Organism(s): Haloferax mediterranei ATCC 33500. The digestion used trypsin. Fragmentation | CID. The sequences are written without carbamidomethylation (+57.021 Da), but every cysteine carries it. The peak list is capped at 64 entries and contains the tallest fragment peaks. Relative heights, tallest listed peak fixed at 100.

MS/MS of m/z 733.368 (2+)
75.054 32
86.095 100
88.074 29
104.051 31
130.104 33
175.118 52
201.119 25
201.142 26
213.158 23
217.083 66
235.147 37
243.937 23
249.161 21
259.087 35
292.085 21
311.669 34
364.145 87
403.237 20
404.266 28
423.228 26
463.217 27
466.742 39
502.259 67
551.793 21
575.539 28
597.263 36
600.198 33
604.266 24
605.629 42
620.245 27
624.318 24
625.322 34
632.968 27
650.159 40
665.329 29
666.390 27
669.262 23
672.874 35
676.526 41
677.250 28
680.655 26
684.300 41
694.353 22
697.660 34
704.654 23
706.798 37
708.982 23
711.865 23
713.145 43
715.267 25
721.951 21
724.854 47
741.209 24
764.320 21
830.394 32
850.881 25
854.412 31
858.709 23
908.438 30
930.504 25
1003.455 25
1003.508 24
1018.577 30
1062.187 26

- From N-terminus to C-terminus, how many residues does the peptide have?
  It has 12 residues.

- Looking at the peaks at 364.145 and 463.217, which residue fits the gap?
  The step is 99.072; valine (V) has residue mass 99.068 and matches it.

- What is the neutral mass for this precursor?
  (m/z − 1.00728) × 2 = 1464.721 Da.

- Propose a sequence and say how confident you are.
  SEFVASWHSFLR - secure, 99%

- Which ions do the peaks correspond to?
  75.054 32 ?
86.095 100 imm. L/I
88.074 29 ?
104.051 31 ?
130.104 33 ?
175.118 52 y1
201.119 25 ?
201.142 26 ?
213.158 23 ?
217.083 66 b2
235.147 37 ?
243.937 23 ?
249.161 21 ?
259.087 35 ?
292.085 21 ?
311.669 34 ?
364.145 87 b3
403.237 20 ?
404.266 28 ?
423.228 26 y6 2+
463.217 27 b4
466.742 39 y7 2+
502.259 67 y8 2+
551.793 21 y9 2+
575.539 28 ?
597.263 36 ?
600.198 33 ?
604.266 24 ?
605.629 42 ?
620.245 27 ?
624.318 24 ?
625.322 34 y10 2+
632.968 27 ?
650.159 40 ?
665.329 29 ?
666.390 27 ?
669.262 23 ?
672.874 35 ?
676.526 41 ?
677.250 28 ?
680.655 26 ?
684.300 41 ?
694.353 22 ?
697.660 34 ?
704.654 23 ?
706.798 37 ?
708.982 23 ?
711.865 23 ?
713.145 43 ?
715.267 25 ?
721.951 21 ?
724.854 47 p-NH3 2+
741.209 24 ?
764.320 21 ?
830.394 32 ?
850.881 25 ?
854.412 31 ?
858.709 23 ?
908.438 30 ?
930.504 25 ?
1003.455 25 ?
1003.508 24 y8
1018.577 30 ?
1062.187 26 ?

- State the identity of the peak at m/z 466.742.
  The peak at m/z 466.742 is y7 2+: the last 7 residues (SWHSFLR), charge 2+.

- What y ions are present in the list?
  y1, y6, y7, y8, y9 and y10.

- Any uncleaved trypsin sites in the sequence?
  The peptide contains none.